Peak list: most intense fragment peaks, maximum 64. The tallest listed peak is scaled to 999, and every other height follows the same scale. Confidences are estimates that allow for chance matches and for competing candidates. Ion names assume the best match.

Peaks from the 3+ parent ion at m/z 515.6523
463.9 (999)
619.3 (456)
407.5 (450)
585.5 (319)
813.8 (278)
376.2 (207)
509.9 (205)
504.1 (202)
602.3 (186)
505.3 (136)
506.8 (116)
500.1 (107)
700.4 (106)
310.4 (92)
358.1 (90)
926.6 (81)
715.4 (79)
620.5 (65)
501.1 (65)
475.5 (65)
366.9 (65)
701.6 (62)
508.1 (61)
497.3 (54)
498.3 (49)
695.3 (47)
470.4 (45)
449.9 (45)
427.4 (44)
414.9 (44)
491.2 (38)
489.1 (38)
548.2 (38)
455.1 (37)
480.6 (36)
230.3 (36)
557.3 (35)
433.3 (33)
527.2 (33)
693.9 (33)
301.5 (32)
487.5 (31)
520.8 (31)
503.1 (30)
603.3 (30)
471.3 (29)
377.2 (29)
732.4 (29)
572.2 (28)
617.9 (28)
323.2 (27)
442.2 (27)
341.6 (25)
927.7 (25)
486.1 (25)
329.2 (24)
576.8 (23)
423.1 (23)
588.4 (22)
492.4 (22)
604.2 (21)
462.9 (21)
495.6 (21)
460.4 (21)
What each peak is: 376.2 = y1 +K(+229.16), 505.3 = y2 +E, 619.3 = y3 +N, 310.4 = y3^2+, 732.4 = y4 +I, 366.9 = y4^2+, 700.4 = b4, 407.5 = b5^2+ +L, 926.6 = b6 +I, 463.9 = b6^2+, 585.5 = b8^2+ +NE, 602.3 = y3-NH3, 509.9 = precursor-H2O^3+, 377.2 = y1 isotope, 603.3 = y3-NH3 isotope, 620.5 = y3 isotope, 701.6 = b4 isotope, 927.7 = b6 isotope
Suggested sequence: (+229.16)-QLTQLINEK(+229.16)
Confidence in the match: fairly high, 90%
Not ruled out: (+229.16)-IYLLPDPQK(+229.16) - very low, 5%
The evidence is split between these peptides.
Chemical formula: C63[13C]8H123N15[15N]2O20; Precursor error: +0.7 ppm; Share of listed intensity explained: 61%; Measured neutral mass: 1543.935 Da; Stretches of unproven order: Q1-Q4

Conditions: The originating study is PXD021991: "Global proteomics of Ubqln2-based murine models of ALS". The study covers Homo sapiens and Mus musculus. Conditions of this sample: material: hippocampus; tmt channels: Ubqln2 knockout and wild type littermates mixed; method: TMT10-plex SPS-MS3, Orbitrap Fusion; fraction: 1. Digestion was done with trypsin. Peptides were fragmented with CID. Fragments were measured at unit resolution, so match them within 0.5 m/z.